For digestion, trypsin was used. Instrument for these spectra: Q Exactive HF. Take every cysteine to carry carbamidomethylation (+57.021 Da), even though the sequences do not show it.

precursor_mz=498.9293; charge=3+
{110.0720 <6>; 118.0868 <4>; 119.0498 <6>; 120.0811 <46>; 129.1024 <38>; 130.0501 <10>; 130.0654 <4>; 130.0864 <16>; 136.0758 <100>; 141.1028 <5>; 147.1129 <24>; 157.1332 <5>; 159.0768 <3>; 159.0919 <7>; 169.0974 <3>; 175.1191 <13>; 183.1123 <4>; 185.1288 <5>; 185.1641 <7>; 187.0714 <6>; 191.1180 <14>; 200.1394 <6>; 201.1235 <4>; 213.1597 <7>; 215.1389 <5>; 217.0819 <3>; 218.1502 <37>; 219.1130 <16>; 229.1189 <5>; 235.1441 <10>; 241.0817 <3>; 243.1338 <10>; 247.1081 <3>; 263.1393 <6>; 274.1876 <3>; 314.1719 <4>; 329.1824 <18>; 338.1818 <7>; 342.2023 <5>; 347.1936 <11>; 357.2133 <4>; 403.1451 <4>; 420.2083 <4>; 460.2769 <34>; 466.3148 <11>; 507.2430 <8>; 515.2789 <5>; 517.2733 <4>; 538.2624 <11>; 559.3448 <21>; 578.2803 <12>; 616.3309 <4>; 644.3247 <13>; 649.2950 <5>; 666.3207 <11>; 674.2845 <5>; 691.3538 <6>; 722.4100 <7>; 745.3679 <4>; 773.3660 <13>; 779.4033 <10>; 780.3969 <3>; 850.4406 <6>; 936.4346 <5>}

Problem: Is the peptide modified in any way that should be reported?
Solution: None to report.

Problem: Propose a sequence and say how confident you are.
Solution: KIDTGEEYVLEAK (secure, 99%)

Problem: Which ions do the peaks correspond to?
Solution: 129.1024 is y1-H2O; 130.0864 is y1-NH3; 136.0758 is immonium Y; 147.1129 is y1; 159.0768 is TG internal; 185.1641 is VL-CO internal; 187.0714 is GE internal; 200.1394 is y2-H2O; 201.1235 is y2-NH3; 213.1597 is VL internal; 215.1389 is LE-CO internal; 217.0819 is DT internal; 218.1502 is y2; 229.1189 is ID internal; 235.1441 is YV-CO internal; 243.1338 is LE internal; 263.1393 is YV internal; 314.1719 is LEA internal; 329.1824 is y3-H2O; 342.2023 is VLE internal; 347.1936 is y3; 357.2133 is b3; 403.1451 is DTGE internal; 460.2769 is y4; 515.2789 is b5; 559.3448 is y5; 616.3309 is a6; 644.3247 is b6; 666.3207 is b12-NH3^2; 722.4100 is y6; 745.3679 is a7; 773.3660 is b7; 936.4346 is b8

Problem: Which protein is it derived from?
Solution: Thioredoxin reductase (LOC100794561, I1JGA5), residues 299 to 311.

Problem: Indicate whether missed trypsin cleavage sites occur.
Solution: 1, located after K1.